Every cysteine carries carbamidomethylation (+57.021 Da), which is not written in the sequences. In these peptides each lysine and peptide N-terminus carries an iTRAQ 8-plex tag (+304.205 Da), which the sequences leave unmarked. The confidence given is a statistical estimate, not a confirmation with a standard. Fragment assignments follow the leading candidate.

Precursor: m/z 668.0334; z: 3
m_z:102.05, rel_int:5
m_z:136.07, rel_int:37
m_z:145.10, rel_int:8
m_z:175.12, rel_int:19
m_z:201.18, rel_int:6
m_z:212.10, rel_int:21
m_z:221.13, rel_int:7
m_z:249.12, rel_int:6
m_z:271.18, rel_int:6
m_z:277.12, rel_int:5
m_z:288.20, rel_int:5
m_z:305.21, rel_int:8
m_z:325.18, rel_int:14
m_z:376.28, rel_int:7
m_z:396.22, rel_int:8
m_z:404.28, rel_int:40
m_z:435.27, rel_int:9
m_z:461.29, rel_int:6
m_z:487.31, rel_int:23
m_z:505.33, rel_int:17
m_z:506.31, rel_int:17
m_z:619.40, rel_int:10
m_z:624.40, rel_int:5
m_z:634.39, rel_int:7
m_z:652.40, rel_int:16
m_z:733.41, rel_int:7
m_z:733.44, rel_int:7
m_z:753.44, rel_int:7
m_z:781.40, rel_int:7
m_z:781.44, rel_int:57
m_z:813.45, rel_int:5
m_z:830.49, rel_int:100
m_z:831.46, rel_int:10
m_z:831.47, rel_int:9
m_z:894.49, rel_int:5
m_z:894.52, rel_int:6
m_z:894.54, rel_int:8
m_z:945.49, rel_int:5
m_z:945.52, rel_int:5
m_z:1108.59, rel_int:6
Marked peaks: 175.12 (y1), 288.20 (y2), 435.27 (y3), 506.31 (y4), 619.40 (y5), 733.44 (y6), 830.49 (y7), 945.52 (y8), 1108.59 (y9), 404.28 (b1), 505.33 (b2), 652.40 (b3), 781.44 (b4), 894.52 (b5), 271.18 (y2-NH3), 813.45 (y7-NH3), 487.31 (b2-H2O), 634.39 (b3-H2O), 376.28 (a1), 624.40 (a3), 753.44 (a4), 212.10 (int(PN)), 221.13 (int(TF-CO)), 249.12 (int(TF)), 277.12 (int(FE)), 396.22 (int(PNLA)), 102.05 (Imm-E), 136.07 (Imm-Y)
Peptide call: VTFEIYDPNLAFLR
Confidence: confident, 99%
Cleavages seen: 13 of 13
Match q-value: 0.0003
From protein: Phosphoinositide phospholipase C (PLCG2, A0ABI7WHM1)
Protein's organism: Felis catus
Order not shown by the fragments: none

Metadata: The sample material stems from Felis catus. Experimental condition: time: 7 days post-infection. For digestion, trypsin was used. MS/MS acquired on TripleTOF 5600.